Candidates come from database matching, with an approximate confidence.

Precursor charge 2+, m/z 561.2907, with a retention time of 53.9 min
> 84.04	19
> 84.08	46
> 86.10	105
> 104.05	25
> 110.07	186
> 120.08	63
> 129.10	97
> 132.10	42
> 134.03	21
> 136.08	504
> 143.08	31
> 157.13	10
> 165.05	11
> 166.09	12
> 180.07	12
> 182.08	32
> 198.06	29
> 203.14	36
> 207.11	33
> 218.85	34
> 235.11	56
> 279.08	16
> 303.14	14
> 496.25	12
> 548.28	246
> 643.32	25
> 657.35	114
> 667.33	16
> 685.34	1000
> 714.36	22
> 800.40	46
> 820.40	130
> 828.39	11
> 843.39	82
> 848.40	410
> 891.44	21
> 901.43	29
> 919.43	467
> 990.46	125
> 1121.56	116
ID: RYIDHYAAI
Confidence: confident
Modified residues: none
Chemical formula: C52H76N14O14
Precursor error: +0.3 ppm
Explained intensity: 80%
Bonds covered: 5 of 8
Source protein: F-box only protein 3 (FBXO3, Q9UK99)
Protein positions: 88-96
Measured neutral mass: 1120.567 Da
Order taken from the database: R1-D4
Identified fragments:
- y1, 132.10
- y2, 203.14
- b4, 548.28
- b5, 685.34
- b6, 848.40
- b7, 919.43
- b8, 990.46
- b2-NH3, 303.14
- b5-H2O, 667.33
- b7-H2O, 901.43
- a5, 657.35
- a7, 891.44
- int AA, 143.08
- int YA-CO, 207.11
- int YA, 235.11
- imm(L/I), 86.10
- imm(H), 110.07
- imm(Y), 136.08

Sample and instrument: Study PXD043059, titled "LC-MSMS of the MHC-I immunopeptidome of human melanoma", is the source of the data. The biological material was derived from Homo sapiens. The sample: extract: MHC class I immunoprecipitated peptides. Which protease was used? None; the peptides were measured undigested. The measurements were made on orbitrap.